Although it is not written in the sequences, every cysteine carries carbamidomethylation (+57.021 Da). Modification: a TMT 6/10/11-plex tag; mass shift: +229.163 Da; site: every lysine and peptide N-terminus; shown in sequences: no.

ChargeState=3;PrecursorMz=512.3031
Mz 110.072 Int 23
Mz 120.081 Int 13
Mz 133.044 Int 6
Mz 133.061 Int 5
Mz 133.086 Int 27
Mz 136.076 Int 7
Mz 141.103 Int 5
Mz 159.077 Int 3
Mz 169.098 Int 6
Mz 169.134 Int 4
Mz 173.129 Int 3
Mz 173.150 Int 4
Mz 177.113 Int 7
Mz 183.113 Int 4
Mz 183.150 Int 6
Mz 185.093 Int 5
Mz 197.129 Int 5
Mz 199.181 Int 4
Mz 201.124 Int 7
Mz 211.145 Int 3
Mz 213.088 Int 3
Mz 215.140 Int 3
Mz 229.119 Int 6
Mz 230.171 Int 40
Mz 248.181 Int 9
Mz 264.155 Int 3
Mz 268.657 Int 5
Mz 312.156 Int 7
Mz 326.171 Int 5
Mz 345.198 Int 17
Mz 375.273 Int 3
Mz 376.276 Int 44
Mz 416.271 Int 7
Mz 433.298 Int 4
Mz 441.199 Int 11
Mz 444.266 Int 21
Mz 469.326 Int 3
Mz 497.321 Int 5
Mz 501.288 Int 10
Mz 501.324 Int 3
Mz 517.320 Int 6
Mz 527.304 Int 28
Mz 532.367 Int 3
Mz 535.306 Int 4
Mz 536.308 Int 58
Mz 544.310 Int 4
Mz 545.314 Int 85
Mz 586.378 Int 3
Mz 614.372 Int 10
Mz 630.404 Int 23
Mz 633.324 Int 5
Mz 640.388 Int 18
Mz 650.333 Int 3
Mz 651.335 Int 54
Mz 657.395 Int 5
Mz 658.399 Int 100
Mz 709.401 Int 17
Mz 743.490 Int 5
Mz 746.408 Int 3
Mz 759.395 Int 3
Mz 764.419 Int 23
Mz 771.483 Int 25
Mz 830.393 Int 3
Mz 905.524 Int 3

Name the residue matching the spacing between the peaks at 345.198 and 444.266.
Difference 99.068, in line with valine (V) (residue mass 99.068).

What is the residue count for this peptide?
It has 9 residues.

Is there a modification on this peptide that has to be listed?
Yes. The peptide carries the following: deamidation on N1.

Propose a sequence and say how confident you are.
1. N(deam)VTLILDCK (confidence 0.99)

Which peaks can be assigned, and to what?
376.276: y1+
536.308: y2+
268.657: y2++
651.335: y3+
326.171: y3++
764.419: y4+
345.198: b1+
444.266: b2+
545.314: b3+
658.399: b4+
771.483: b5+
633.324: y3-H2O+
746.408: y4-H2O+
527.304: b3-H2O+
640.388: b4-H2O+
416.271: a2+
517.320: a3+
630.404: a4+
743.490: a5+
173.129: internal VT-CO
183.113: internal VT-H2O
197.129: internal TL-H2O
201.124: internal VT
215.140: internal TL
229.119: internal LD
133.044: imm C(cam)
230.171: cleaved tag